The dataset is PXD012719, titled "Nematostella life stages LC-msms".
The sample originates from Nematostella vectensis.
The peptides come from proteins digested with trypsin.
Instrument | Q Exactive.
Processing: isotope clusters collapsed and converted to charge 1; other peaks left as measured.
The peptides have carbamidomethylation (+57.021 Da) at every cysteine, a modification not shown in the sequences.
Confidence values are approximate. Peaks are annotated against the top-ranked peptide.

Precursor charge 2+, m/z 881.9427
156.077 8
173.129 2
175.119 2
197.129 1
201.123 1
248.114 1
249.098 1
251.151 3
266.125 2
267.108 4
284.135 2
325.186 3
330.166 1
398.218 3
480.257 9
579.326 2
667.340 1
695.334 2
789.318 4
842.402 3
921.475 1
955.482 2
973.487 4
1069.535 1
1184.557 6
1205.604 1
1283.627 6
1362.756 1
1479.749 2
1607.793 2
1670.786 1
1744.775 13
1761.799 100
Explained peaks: 156.077: y(1)+, 173.129: a(2)+, 201.123: b(2)+, 266.125: y(2)-H2O+, 267.108: y(2)-NH3+, 284.135: y(2)+, 325.186: int(PVQ), 330.166: b(3)+, 398.218: int(HFL), 480.257: y(4)+, 579.326: y(5)+, 667.340: a(6)+, 695.334: b(6)+, 842.402: b(7)+, 921.475: y(8)+, 955.482: b(8)+, 1069.535: b(9)+, 1184.557: b(10)+, 1205.604: y(10)+, 1283.627: b(11)+, 1479.749: b(13)+, 1607.793: b(14)+
Top hit: TVELDHFLNDVPVQH
Confidence in the match: 0.99
Lower-ranked matches: -
Chemical formula: C79H119N21O25
Calculated mass: 1761.8686 Da
Cleavages seen: 11 of 14
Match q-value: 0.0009
Protein match: Gelsolin-like domain-containing protein (NEMVEDRAFT_v1g98476, A7RZ88)
Taxon: Nematostella vectensis
Precursor neutral mass: 1761.871 Da
Cleavage: one end was not made by the enzyme